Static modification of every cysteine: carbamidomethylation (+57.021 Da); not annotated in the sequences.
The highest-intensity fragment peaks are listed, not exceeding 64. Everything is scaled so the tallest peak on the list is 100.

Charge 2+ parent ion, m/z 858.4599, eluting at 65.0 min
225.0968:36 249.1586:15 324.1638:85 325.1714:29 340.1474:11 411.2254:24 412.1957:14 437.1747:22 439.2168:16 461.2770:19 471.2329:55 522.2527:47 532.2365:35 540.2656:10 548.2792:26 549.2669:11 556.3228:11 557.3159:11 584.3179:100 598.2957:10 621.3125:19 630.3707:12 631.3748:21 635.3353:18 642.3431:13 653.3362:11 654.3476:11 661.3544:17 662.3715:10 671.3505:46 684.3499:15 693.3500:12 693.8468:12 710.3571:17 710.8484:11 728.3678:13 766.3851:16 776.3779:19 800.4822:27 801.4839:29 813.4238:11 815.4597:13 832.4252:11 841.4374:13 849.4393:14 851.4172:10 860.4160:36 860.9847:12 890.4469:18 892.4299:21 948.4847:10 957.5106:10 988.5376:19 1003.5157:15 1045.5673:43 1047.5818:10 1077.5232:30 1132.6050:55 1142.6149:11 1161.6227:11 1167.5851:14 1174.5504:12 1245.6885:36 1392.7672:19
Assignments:
630.3707  y6
800.4822  y8
988.5376  y10
1045.5673  y11
1132.6050  y12
1245.6885  y13
1392.7672  y14
225.0968  b2
324.1638  b3
471.2329  b4
584.3179  b5
671.3505  b6
728.3678  b7
693.3500  b14^2
653.3362  b6-H2O
710.3571  b7-H2O
684.3499  b14-H2O^2
556.3228  a5
849.4393  p-H2O^2
693.8468  b14^2 iso1
Putative peptide: SHVFLSGMGGLGLEIAK
Conf.: 0.99
Mods: none; Formula: C77H126N20O22S; Explained intensity: 46%; Backbone bonds with an ion: 9 of 16; Source protein: Ubiquitin-like modifier-activating enzyme 6 (UBA6, A0AVT1); Precursor neutral mass: 1714.905 Da; Order not fixed by the main ion series: S1-H2, M8-G9, G10-L11, G12-E14, I15-K17

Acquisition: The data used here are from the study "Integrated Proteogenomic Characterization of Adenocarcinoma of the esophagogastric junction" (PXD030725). Origin (species): Homo sapiens. Experimental condition: material: esophagogastric junction tissue. Proteins were digested with trypsin. Instrument | autoflex.